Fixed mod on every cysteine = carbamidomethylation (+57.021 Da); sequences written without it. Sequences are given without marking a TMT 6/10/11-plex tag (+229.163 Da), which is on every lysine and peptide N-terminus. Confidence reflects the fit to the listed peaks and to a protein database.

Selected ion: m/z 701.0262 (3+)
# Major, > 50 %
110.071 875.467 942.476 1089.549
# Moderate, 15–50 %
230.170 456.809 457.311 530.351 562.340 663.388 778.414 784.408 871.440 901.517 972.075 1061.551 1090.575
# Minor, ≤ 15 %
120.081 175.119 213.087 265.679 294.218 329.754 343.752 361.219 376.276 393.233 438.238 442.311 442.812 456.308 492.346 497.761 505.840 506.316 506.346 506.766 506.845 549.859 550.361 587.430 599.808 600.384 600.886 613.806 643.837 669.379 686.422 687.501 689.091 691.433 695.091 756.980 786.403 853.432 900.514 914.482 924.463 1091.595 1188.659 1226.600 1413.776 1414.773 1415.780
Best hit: YIYDSAFHPDTGEK, 0.99
Molecular formula: C91[13C]8H143N19[15N]2O29 | Calculated monoisotopic mass: 2100.0570 Da | Cleavages seen: 12 of 13 | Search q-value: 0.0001 | Protein: Sideroflexin-1 (SFXN1, A0ABI7ZSE8) | Stretches of unproven order: G12-E13
Annotated peaks:
ion	m/z
y1	376.276
y3	562.340
y4	663.388
y5	778.414
y6	875.467
y6++	438.238
y7++	506.766
b1	393.233
b2	506.316
b3	669.379
b4	784.408
b5	871.440
b6	942.476
b7	1089.549
b8	1226.600
b8++	613.806
y7-H2O++	497.761
b5-H2O	853.432
b6-H2O	924.463
a6	914.482
a7	1061.551
PD internal	213.087
immonium H	110.071
immonium F	120.081
cleaved tag	230.170

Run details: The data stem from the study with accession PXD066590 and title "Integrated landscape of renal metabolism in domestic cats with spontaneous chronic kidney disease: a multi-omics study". The sample derives from Felis catus. Experimental condition: material: kidney medulla. Protein cleavage by trypsin. Run on Orbitrap Fusion Lumos.